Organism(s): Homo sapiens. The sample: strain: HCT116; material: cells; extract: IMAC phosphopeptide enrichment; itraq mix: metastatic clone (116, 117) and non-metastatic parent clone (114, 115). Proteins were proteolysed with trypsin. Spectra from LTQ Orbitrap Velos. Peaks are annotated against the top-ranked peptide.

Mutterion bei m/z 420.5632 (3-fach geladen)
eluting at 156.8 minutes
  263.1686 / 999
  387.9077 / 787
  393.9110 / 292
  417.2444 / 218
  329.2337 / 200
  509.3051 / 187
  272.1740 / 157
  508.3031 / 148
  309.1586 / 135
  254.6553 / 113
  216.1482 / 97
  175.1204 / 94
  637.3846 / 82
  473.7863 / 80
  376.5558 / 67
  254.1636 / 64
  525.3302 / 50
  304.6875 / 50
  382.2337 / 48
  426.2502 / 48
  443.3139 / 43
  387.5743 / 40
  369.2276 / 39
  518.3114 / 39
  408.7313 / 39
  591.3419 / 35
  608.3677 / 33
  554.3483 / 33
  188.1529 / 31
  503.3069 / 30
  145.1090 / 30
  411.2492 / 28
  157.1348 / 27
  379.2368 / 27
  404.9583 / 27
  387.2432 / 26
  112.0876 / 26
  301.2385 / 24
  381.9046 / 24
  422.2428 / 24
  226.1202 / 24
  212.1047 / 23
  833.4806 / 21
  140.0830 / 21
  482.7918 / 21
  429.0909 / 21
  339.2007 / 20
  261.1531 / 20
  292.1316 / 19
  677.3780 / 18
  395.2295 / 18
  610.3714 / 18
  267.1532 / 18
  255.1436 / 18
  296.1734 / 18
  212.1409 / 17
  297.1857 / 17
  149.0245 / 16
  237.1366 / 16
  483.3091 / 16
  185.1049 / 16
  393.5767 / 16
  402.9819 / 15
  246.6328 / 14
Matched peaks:
175.1204,y1 +R
272.1740,y2 +P
525.3302,y4 +PR
263.1686,y4^2
216.1482,b1 +[iTRAQ4plex]-A
329.2337,b2 +L
554.3483,b4 +PQ
254.1636,y2-18
411.2492,y3-17
508.3031,y4-17
254.6553,y4-17^2
608.3677,y5-98
304.6875,y5-98^2
833.4806,y7-98
417.2444,y7-98^2
473.7863,y8-98^2
637.3846,b5-98
188.1529,a1
301.2385,a2
387.9077,precursor-98^3
226.1202,int PQ
339.2007,int LPQ
112.0876,immonium R-17
145.1090,whole tag
Call: [iTRAQ4plex]-ALPQT[Phospho]PRPR
Chance of being right: 99%
Not ruled out: none
Error: +0.7 ppm; Intensity explained: 68%; Source protein: Serine/arginine repetitive matrix protein 2 (SRRM2, Q9UQ35); Location: 1488-1496; Protein's organism: Homo sapiens